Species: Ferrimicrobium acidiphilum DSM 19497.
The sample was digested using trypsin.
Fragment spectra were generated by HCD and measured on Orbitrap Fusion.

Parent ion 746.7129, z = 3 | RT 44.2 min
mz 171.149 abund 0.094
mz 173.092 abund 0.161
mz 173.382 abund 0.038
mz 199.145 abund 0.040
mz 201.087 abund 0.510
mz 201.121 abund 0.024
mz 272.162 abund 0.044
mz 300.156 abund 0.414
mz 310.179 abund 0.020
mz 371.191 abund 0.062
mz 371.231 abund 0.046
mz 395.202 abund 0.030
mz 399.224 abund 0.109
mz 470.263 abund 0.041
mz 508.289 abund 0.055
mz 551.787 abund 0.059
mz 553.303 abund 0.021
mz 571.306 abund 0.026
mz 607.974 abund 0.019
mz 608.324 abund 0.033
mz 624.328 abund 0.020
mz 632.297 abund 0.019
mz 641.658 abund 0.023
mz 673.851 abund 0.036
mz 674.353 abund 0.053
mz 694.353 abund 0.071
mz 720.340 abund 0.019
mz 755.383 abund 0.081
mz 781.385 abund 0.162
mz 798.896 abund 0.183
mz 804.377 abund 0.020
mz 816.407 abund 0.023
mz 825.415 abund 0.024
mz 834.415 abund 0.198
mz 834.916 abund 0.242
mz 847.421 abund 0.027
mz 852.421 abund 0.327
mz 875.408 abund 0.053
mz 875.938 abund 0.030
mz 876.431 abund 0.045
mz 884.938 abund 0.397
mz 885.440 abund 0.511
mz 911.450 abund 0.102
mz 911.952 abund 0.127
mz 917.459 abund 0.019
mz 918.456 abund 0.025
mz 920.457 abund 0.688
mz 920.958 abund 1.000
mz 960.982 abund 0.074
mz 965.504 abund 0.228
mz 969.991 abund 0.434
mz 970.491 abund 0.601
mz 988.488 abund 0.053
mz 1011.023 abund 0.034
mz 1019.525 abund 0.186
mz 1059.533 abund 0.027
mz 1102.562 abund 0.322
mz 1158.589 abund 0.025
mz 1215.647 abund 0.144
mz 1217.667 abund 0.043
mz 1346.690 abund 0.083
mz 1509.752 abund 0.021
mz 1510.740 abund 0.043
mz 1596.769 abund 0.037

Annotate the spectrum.
171.149	internal-VV-28
173.092	a2
199.145	internal-VV
201.087	b2
272.162	a3
300.156	b3
371.231	a4
395.202	y3
399.224	b4
470.263	b5
508.289	y4
551.787	y10^2+
553.303	b6-18
571.306	b6
608.324	y11^2+
673.851	y12^2+
674.353	y12^2+ isotope
694.353	y6
755.383	y13^2+
781.385	y7
798.896	y14^2+
825.415	y15-18^2+
834.415	y15^2+
834.916	y15^2+ isotope
852.421	y8
875.938	y16-18^2+
876.431	y16-17^2+
884.938	y16^2+
885.440	y16^2+ isotope
911.450	y17-18^2+
911.952	y17-17^2+
920.457	y17^2+
920.958	y17^2+ isotope
960.982	y18-18^2+
965.504	y9
969.991	y18^2+
970.491	y18^2+ isotope
1019.525	y19^2+
1102.562	y10
1215.647	y11
1346.690	y12
1509.752	y13

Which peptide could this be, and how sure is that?
  AEVVATASYMLHLASGELGYR, 99%

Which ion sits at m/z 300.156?
m/z 300.156: b3, the first 3 residues (AEV), charge 1+.

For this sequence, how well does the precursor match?
Since the calculated m/z is 746.7123, the error works out to +0.8 ppm.

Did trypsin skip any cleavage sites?
Zero.